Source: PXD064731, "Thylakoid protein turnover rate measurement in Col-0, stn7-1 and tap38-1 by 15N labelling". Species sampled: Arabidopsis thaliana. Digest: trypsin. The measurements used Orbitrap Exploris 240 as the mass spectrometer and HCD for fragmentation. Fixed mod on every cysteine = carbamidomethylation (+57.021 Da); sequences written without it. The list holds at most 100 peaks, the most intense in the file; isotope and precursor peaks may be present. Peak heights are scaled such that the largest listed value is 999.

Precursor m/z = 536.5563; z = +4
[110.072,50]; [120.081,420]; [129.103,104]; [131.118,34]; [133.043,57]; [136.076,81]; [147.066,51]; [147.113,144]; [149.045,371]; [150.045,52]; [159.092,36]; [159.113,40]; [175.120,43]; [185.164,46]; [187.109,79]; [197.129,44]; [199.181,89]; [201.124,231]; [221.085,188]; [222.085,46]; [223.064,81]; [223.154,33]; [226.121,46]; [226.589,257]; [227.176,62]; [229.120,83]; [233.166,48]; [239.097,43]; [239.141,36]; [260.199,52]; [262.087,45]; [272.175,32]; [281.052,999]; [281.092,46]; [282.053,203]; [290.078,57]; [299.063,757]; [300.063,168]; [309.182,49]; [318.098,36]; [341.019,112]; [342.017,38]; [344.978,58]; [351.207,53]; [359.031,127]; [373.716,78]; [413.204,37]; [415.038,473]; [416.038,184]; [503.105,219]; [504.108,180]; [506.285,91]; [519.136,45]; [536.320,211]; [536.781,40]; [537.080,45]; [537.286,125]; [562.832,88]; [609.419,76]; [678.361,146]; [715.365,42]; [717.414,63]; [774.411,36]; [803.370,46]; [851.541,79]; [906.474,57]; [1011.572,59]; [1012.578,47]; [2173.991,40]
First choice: LIHEANIDLLCELVHILK, probability 0.90
Formula: C97H163N25O27S | Calculated monoisotopic mass: 2142.1871 Da | Mass error: +4.2 ppm | Share of listed intensity explained: 14% | Bonds covered: 8 of 17 | Measured neutral mass: 2142.196 Da | Residues whose order the peaks leave open: H3-N6, I7-D8, E12-I16
Peaks accounted for: immonium H = 110.072; y(1)-H2O = 129.103; immonium C(cam) = 133.043; y(1) = 147.113; a(2) = 199.181; b(2) = 227.176; y(2) = 260.199; y(8)++ = 506.285; y(9)++ = 562.832; b(6) = 678.361; y(7) = 851.541; b(8) = 906.474; y(8) = 1011.572; y(8) isotope = 1012.578